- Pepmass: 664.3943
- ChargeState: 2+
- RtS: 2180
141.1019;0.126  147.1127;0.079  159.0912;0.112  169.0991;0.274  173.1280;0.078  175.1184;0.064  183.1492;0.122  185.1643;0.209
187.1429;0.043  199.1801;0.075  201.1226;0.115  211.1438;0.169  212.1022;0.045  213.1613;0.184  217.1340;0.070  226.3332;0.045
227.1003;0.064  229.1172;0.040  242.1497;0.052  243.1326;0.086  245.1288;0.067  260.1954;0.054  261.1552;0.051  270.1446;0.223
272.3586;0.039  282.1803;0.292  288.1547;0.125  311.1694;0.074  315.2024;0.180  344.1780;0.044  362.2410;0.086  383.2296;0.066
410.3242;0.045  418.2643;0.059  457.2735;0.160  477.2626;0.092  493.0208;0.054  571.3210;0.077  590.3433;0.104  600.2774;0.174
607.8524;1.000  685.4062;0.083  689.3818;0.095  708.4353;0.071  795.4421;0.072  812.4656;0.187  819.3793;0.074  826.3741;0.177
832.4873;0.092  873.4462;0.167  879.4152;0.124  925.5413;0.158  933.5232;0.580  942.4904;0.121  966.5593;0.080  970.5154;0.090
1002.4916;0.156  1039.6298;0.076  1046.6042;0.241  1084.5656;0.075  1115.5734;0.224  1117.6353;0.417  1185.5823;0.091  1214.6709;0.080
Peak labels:
607.8524	y11++
933.5232	y8+
1117.6353	y10+
282.1803	b3+
1046.6042	y9+
211.1438	b2+
183.1492	a2+
590.3433	y5+
832.4873	y7+
477.2626	y4+
362.2410	y3+
966.5593	b9+
147.1127	y1+
383.2296	internal-PAIT
344.1780	internal-ITE
Rank 1: IPAITEILDSKK
Confidence in the match: very high, 99%
Calculated mass: 1326.7759 Da
Precursor error: -1.4 ppm
Backbone bonds with an ion: 9 of 11
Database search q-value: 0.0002
Neutral mass: 1326.774 Da
Stretches of unproven order: E6-I7, S10-K11

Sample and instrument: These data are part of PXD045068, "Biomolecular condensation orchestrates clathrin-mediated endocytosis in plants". Material from Arabidopsis thaliana was analysed. Sample details: strain: PSB-D; material: cell suspension culture. Proteolysis was carried out with trypsin. The measurements were made on Q Exactive.